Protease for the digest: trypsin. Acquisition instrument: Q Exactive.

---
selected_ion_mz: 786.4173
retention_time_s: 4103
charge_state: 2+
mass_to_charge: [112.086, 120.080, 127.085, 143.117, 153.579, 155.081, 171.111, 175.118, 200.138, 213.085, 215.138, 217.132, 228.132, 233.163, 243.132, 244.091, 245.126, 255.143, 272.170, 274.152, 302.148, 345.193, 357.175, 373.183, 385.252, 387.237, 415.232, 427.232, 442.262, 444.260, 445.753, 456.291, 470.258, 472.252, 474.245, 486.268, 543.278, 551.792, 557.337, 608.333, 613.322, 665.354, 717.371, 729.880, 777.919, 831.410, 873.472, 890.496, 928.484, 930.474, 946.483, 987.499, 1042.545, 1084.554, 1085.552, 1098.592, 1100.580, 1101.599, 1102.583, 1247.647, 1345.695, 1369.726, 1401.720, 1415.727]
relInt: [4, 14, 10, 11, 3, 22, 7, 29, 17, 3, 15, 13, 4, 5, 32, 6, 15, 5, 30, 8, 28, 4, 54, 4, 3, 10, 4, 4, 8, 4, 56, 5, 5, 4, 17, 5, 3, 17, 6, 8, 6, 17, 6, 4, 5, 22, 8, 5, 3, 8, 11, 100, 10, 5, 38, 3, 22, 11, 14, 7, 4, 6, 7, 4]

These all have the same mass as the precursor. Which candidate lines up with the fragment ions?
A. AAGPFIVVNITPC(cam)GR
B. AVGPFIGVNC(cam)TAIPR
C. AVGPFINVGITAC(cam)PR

B (AVGPFIGVNC(cam)TAIPR). Matched b and y ions stand at 1 for A, 15 for B and 11 for C.

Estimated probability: 99%
Fragment ions: {"imm R-NH3": 112.086, "imm F": 120.080, "a2+": 143.117, "b2+": 171.111, "y1+": 175.118, "a3+": 200.138, "b3+": 228.132, "y2-NH3+": 255.143, "y2+": 272.170, "int. GPF": 302.148, "y3+": 385.252, "int. GPFI": 415.232, "a5+": 444.260, "y4+": 456.291, "b5+": 472.252, "y5+": 557.337, "y6+": 717.371, "y7+": 831.410, "y8+": 930.474, "y9+": 987.499, "y10+": 1100.580, "y11+": 1247.647, "y13+": 1401.720}